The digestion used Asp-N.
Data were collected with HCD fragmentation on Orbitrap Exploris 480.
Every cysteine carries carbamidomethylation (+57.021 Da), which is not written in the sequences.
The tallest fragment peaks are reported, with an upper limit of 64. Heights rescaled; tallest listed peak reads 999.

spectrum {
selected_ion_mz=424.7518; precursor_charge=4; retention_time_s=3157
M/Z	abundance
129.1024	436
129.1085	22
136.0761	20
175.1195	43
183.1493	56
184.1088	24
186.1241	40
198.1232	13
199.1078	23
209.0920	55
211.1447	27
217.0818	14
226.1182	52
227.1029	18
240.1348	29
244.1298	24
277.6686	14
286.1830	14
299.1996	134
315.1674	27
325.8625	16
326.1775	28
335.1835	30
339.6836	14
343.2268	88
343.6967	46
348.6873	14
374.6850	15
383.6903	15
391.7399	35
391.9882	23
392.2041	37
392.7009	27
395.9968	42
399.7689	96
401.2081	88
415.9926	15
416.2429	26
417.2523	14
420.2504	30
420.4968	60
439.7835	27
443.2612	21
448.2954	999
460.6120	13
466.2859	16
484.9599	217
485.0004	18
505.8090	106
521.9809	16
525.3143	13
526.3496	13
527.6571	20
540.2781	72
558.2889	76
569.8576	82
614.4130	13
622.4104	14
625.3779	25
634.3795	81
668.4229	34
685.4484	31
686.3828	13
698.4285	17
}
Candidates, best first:
- DKGKEKDPLAALRVR, probability 99%
Mods: none | Elemental formula: C73H130N24O22 | Monoisotopic mass: 1694.9792 Da | Bond coverage: 11 of 14 | Neutral mass: 1694.978 Da | Residues the ladder does not order: A11-V14
What each peak is: 175.1195 -> y1, 614.4130 -> y5, 685.4484 -> y6, 343.2268 -> y6++, 399.7689 -> y7++, 448.2954 -> y8++, 299.1996 -> y8+++, 505.8090 -> y9++, 569.8576 -> y10++, 634.3795 -> y11++, 698.4285 -> y12++, 484.9599 -> y13+++, 527.6571 -> y14+++, 395.9968 -> y14++++, 244.1298 -> b2, 558.2889 -> b5, 686.3828 -> b6, 343.6967 -> b6++, 401.2081 -> b7++, 526.3496 -> y4-NH3, 668.4229 -> y6-NH3, 439.7835 -> y8-NH3++, 625.3779 -> y11-H2O++, 226.1182 -> b2-H2O, 227.1029 -> b2-NH3, 540.2781 -> b5-H2O, 335.1835 -> b6-NH3++, 392.2041 -> b7-H2O++, 392.7009 -> b7-NH3++, 420.2504 -> precursor-H2O++++, 420.4968 -> precursor-NH3++++, 183.1493 -> int(PL-CO), 186.1241 -> int(KG), 211.1447 -> int(PL), 315.1674 -> int(GKE), 443.2612 -> int(KGKE)